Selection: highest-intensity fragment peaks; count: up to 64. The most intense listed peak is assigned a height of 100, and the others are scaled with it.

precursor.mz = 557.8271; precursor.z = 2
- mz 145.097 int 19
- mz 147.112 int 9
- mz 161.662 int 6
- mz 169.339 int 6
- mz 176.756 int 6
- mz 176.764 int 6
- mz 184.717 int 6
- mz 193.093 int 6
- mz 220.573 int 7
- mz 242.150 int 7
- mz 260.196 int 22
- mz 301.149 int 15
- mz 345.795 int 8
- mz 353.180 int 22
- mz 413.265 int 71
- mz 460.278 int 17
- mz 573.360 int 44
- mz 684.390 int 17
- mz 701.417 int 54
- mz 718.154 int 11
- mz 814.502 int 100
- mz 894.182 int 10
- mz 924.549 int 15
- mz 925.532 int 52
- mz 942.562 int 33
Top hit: TAQLQLAEIK
Reliability: confident
Mods: none
Error: +0.2 ppm
Matched intensity: 71%
Backbone bonds with an ion: 7 of 9
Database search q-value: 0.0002
Neutral mass: 1113.640 Da
Labelled peaks:
145.097 a2
147.112 y1
242.150 int(QL)
260.196 y2
301.149 b3
460.278 y4
573.360 y5
684.390 y6-NH3
701.417 y6
814.502 y7
924.549 y8-H2O
925.532 y8-NH3
942.562 y8

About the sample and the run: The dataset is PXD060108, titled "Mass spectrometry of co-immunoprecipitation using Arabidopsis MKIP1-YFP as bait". Sample: Arabidopsis thaliana. Recorded for this sample: strain: Col-0; extract: anti-YFP co-immunoprecipitate. Protein cleavage by trypsin. Tandem mass spectra were obtained on Q Exactive. Fragment peaks have been charge-reduced to 1+ wherever their charge could be determined.